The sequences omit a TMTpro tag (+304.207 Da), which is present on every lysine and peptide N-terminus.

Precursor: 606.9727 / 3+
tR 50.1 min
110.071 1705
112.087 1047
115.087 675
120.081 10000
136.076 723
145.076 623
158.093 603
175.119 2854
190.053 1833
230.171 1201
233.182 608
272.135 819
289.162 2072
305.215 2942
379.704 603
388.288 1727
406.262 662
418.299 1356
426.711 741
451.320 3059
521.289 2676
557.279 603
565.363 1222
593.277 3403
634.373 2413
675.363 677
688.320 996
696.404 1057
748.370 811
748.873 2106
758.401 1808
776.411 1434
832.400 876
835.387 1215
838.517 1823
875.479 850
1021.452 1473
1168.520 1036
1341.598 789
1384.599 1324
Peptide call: ITDFGEFMRENR - 90%
Precursor error: -5.1 ppm; Matched intensity: 54%; Backbone bonds with an ion: 5 of 11; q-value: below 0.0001; From protein: Integrator complex subunit 13 (INTS13, Q9NVM9); Observed mass: 1817.896 Da; Order not fixed by the main ion series: T2-D3, F4-E6, F7-E10
Peaks accounted for:
112.087 → Imm-R-NH3
120.081 → Imm-F
158.093 → y1-NH3
175.119 → y1
272.135 → y2-NH3
289.162 → y2
305.215 → cleaved tag
418.299 → b1
426.711 → y6²⁺
557.279 → y4-NH3
593.277 → y9²⁺
634.373 → b3
688.320 → y5-NH3
835.387 → y6-NH3
1021.452 → y8-NH3
1168.520 → y9-NH3
1384.599 → y11-NH3

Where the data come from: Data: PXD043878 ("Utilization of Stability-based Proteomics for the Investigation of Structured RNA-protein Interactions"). Sample from Homo sapiens. LNCaP nuclear lysates treated with RNA ligands; SPROX, TPP or triple helix pulldown; iFASP digestion, TMT 16-plex labelling, offline C18 cleanup; LC-MS/MS on Orbitrap Exploris 480. Sample conditions: strain: LNCaP; material: nuclear lysate. Digestion was done with trypsin. Data were collected with HCD fragmentation on Orbitrap Exploris 480.